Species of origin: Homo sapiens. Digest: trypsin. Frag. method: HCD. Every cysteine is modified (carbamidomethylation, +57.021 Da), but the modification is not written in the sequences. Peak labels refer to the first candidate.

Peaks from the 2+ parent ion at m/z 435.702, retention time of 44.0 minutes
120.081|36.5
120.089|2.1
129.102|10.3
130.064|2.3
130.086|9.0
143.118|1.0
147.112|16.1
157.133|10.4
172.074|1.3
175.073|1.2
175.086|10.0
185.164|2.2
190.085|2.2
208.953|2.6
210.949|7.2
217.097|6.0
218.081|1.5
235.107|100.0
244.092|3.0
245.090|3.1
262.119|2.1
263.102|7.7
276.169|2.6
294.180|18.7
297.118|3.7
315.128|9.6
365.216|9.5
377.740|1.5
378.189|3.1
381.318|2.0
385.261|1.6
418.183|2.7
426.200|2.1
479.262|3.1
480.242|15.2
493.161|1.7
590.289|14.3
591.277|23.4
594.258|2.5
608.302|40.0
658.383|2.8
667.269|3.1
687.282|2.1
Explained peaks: 147.112 = y1 +K; 294.180 = y2 +F; 365.216 = y3 +A; 480.242 = y4 +N[Deamidated]; 608.302 = y5 +Q; 378.189 = y6 2+ +F; 263.102 = b2 +DF; 129.102 = y1-H2O; 130.086 = y1-NH3; 276.169 = y2-H2O; 591.277 = y5-NH3; 245.090 = b2-H2O; 235.107 = a2; 244.092 = int. QN[Deamidated]; 315.128 = int. QN[Deamidated]A; 120.081 = imm. F
Possible sequences:
1. DFQN[Deamidated]AFK, probability 95%
2. DFQ[Deamidated]NAFK, probability 5%
These differ only in where the modification sits.
Modifications: deamidation on N4 | Monoisotopic mass: 869.3919 Da | Explained intensity: 76% | Neutral mass: 869.389 Da | Order not fixed by the main ion series: none